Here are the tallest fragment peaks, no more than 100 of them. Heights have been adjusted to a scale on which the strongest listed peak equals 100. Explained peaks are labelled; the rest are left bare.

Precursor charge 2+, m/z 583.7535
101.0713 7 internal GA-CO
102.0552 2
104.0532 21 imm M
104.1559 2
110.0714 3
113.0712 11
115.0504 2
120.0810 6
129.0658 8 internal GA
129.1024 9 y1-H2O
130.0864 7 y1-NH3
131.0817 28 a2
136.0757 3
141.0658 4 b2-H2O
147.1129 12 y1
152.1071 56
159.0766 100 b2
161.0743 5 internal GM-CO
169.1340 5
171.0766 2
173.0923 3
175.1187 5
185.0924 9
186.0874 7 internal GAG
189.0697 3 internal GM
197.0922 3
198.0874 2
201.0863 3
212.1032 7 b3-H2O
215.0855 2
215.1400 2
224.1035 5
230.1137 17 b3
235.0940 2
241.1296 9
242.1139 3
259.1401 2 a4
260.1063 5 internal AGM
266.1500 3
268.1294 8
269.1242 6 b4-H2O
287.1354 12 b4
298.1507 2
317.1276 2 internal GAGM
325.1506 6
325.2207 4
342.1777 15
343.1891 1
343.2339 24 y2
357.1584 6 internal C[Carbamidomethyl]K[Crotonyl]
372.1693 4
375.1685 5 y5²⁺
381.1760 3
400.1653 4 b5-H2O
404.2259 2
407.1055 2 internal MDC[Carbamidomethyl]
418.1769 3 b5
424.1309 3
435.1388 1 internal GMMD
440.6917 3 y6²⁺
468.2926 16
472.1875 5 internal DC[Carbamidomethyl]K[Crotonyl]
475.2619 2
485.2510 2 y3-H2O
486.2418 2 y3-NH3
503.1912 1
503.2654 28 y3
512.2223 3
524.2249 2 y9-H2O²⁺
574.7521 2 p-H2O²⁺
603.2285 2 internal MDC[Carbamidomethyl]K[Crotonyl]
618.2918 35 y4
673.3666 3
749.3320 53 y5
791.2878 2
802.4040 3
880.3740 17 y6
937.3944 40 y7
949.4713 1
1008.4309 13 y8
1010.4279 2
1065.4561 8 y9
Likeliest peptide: TGAGMMDC[Carbamidomethyl]K[Crotonyl]K
Estimated confidence: 0.99
Mods: carbamidomethylation on C8 and crotonylation on K9; Molecular formula: C46H79N13O16S3; Mass error: -0.5 ppm; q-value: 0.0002; Protein: Elongation factor Ts (tsf, P0A6P3); Residues: 16-25; Measured neutral mass: 1165.492 Da; Order not shown by the fragments: none

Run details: The sample originates from Escherichia coli. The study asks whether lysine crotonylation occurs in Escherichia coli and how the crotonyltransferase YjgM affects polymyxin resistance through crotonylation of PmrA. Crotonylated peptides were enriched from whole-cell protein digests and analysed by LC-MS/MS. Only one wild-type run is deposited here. The peptides come from proteins digested with trypsin. These are HCD spectra acquired on Q Exactive.